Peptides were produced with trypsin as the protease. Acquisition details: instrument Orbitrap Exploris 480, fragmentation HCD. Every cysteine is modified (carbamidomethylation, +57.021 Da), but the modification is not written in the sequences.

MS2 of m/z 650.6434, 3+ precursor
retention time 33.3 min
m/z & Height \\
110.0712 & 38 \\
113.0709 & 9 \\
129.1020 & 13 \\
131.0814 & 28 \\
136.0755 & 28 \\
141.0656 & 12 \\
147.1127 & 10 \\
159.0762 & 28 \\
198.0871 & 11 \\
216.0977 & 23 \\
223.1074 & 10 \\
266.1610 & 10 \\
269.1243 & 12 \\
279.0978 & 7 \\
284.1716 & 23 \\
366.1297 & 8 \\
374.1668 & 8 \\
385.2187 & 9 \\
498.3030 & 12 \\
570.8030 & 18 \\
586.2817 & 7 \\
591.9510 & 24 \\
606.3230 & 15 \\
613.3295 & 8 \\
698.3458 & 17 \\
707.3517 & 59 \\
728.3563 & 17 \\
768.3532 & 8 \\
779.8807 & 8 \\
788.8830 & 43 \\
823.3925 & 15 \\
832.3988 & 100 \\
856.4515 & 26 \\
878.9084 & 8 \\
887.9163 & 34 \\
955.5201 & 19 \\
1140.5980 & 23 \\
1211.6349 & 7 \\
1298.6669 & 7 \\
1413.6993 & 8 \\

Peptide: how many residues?
18 residues.

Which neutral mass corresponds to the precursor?
The value is 1948.908 Da, the product of (m/z − 1.00728) and 3.

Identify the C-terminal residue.
K, that is, lysine.

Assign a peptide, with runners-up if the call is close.
ASQSYDSAGQVKDDLTHK
Assignment confidence: 99%
Lower-ranked matches: n/a

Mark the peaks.
832.3988 y_15++
707.3517 y_13++
788.8830 y_14++
110.0712 immonium H
887.9163 y_16-NH3++
136.0755 immonium Y
159.0762 b_2+
131.0814 a_2+
856.4515 y_7+
216.0977 internal SQ
284.1716 y_2+
1140.5980 y_10+
955.5201 y_8+
570.8030 y_10++
698.3458 y_13-H2O++
728.3563 y_6+
606.3230 y_11++
823.3925 y_15-H2O++
129.1020 y_1-H2O+
269.1243 b_3-H2O+
498.3030 y_4+
141.0656 b_2-H2O+
198.0871 internal SQ-H2O
147.1127 y_1+
266.1610 y_2-H2O+
385.2187 y_3+
366.1297 internal SYD
613.3295 y_5+
1413.6993 y_13+
779.8807 y_14-H2O++
374.1668 b_4+
1298.6669 y_12+
1211.6349 y_11+
279.0978 internal YD

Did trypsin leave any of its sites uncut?
1, located after K12.